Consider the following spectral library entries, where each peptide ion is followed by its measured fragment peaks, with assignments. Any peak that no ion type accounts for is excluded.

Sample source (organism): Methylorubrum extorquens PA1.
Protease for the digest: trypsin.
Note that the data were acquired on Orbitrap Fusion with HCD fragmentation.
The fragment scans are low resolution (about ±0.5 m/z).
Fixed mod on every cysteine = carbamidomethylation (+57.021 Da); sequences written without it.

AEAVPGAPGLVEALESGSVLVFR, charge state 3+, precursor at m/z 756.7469
#1 173.14; 15 [a2]
#2 175.08; 6 [y1]
#3 201.13; 37 [b2]
#4 272.00; 100 [b3]
#5 322.19; 26 [y2]
#6 343.16; 43 [a4]
#7 371.16; 38 [b4]
#8 421.34; 18 [y3]
#9 450.32; 6 [b5-H2O]
#10 507.45; 7 [b6-H2O]
#11 534.40; 17 [y4]
#12 535.37; 8 [y4 M+1]
#13 568.40; 12 [a7]
#14 596.37; 9 [b7]
#15 633.54; 7 [y5]
#16 720.43; 10 [y6]
#17 777.58; 39 [y7]
#18 778.62; 18 [y7 M+1]
#19 864.61; 40 [y8]
#20 865.49; 25 [y8 M+1]
#21 940.76; 12 [y19-H2O²⁺]
#22 993.61; 29 [y9]
#23 994.55; 13 [y9 M+1]
#24 1034.72; 6 [y21²⁺]
#25 1306.84; 7 [y12]
Match confidence: 0.99